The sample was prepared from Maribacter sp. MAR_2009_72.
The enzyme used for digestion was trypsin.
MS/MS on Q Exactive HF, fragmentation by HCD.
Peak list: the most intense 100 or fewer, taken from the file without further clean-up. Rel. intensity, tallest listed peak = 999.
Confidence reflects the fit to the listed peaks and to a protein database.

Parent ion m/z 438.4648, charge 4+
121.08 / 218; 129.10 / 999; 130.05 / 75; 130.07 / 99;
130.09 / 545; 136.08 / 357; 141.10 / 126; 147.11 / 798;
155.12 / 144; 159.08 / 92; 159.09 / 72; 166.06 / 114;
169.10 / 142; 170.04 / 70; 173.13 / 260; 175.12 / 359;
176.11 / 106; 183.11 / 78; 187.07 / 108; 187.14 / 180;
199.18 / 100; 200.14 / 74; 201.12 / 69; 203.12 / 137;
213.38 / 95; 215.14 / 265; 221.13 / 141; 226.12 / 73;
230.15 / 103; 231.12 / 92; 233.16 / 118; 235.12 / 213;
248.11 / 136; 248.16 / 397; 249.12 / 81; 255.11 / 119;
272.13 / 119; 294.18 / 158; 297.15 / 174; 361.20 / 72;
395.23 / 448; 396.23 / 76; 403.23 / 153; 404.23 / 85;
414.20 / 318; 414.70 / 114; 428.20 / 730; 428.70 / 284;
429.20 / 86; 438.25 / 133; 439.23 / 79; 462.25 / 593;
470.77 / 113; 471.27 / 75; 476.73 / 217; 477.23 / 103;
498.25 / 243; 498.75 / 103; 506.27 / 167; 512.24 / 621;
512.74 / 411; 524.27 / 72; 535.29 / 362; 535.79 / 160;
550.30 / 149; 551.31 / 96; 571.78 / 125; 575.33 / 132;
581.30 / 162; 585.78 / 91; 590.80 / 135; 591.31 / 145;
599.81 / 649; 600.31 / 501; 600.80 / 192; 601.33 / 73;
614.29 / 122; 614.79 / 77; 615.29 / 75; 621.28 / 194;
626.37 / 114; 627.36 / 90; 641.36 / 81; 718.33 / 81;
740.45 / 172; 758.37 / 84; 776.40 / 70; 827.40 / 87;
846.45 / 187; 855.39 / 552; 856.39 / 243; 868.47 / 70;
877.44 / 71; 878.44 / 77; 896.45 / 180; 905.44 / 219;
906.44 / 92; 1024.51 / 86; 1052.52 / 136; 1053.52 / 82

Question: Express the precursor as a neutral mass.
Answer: 1749.830 Da, the result of (m/z minus 1.00728) times 4.

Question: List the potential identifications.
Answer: DRWYPHPAFGEFTK - 99%

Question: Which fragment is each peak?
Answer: 129.10 is y1-H2O+, 147.11 is y1+, 428.20 is b6++, 512.24 is b8++, 855.39 is b6+, 130.09 is y1-NH3+, 395.23 is y3+, 512.74 is b8++ isotope, 248.16 is y2+, 136.08 is imm. Y, 428.70 is b6++ isotope, 856.39 is b6+ isotope, 476.73 is b7++, 621.28 is b4+, 896.45 is y8+, 506.27 is y4-H2O+, 581.30 is y5+, 614.29 is b10++, 255.11 is b2-NH3+, 272.13 is b2+, 477.23 is b7++ isotope, 230.15 is y2-H2O+, 585.78 is b9++, 429.20 is b6++ 2nd isotope, 718.33 is b5+, 878.44 is y8-H2O+, 614.79 is b10++ isotope, 396.23 is y3+ isotope, 615.29 is b10++ 2nd isotope, 524.27 is y4+, 159.09 is imm. W

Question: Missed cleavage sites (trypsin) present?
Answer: Cleavage did not occur after R2; the total is 1.